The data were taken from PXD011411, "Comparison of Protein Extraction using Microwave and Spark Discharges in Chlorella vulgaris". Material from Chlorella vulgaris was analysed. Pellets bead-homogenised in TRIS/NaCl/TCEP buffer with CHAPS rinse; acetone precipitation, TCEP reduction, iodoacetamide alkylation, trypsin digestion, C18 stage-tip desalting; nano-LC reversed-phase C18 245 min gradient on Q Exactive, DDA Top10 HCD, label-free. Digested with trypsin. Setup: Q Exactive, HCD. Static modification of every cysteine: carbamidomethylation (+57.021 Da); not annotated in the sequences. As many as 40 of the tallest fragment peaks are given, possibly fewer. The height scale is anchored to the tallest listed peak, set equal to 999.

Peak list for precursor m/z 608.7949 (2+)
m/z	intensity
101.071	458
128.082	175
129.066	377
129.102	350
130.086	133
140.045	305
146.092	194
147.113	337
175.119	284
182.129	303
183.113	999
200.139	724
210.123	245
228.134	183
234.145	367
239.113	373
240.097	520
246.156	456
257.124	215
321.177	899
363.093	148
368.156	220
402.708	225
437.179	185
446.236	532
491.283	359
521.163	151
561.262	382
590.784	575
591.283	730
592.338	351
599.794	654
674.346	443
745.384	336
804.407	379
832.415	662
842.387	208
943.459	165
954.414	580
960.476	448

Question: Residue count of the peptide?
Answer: Length: 11 residues.

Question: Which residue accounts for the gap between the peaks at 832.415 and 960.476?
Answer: Delta = 128.061; match: glutamine (Q) (residue mass 128.059).

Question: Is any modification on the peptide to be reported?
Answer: Nope.

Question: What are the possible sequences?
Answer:
* QQQSALDAEAR, probability 0.90

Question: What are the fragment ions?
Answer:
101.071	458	a1
128.082	175	unknown
129.066	377	unknown
129.102	350	unknown
130.086	133	unknown
140.045	305	unknown
146.092	194	unknown
147.113	337	unknown
175.119	284	y1
182.129	303	unknown
183.113	999	unknown
200.139	724	unknown
210.123	245	unknown
228.134	183	unknown
234.145	367	unknown
239.113	373	b2-H2O
240.097	520	b2-NH3
246.156	456	y2
257.124	215	b2
321.177	899	unknown
363.093	148	unknown
368.156	220	b3-NH3
402.708	225	unknown
437.179	185	unknown
446.236	532	y4
491.283	359	unknown
521.163	151	unknown
561.262	382	y5
590.784	575	unknown
591.283	730	unknown
592.338	351	unknown
599.794	654	prec-H2O(2+)
674.346	443	y6
745.384	336	y7
804.407	379	unknown
832.415	662	y8
842.387	208	unknown
943.459	165	unknown
954.414	580	b9-NH3
960.476	448	y9